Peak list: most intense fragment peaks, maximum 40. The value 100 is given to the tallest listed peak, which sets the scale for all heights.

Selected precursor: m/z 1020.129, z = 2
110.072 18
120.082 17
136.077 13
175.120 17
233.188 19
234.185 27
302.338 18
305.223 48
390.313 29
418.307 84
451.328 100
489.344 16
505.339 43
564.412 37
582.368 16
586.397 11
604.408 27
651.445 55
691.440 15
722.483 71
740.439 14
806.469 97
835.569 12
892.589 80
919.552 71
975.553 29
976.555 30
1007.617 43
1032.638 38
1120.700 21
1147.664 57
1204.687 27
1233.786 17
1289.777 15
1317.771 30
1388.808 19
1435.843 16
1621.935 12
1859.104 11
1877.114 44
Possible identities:
- (tmtpro)-ISVSDLIN(deam)GIASLK(tmtpro): 99%
Molecular formula: C79[13C]14H161N17[15N]4O28
Cleavages seen: 13 of 13
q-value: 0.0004
Protein match: Leukocyte surface antigen CD47 (Cd47, Q61735)
Neutral mass: 2038.243 Da
Order taken from the database: none
Fragment assignments:
a1+	390.313
b1+	418.307
y1+	451.328
b2+	505.339
y2+	564.412
b3-H2O+	586.397
b3+	604.408
y3+	651.445
b4+	691.440
y4+	722.483
b5+	806.469
y5+	835.569
y6+	892.589
b6+	919.552
y7+	1007.617
b7+	1032.638
y8+	1120.700
b8+	1147.664
b9+	1204.687
y9+	1233.786
a10+	1289.777
b10+	1317.771
b11+	1388.808
y11+	1435.843
y13+	1621.935

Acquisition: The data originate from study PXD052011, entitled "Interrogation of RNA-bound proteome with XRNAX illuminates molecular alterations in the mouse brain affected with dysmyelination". The biological source of the sample is Mus musculus. Sample conditions: material: whole brain. enzyme=trypsin. Instrument: Q Exactive HF-X, HCD.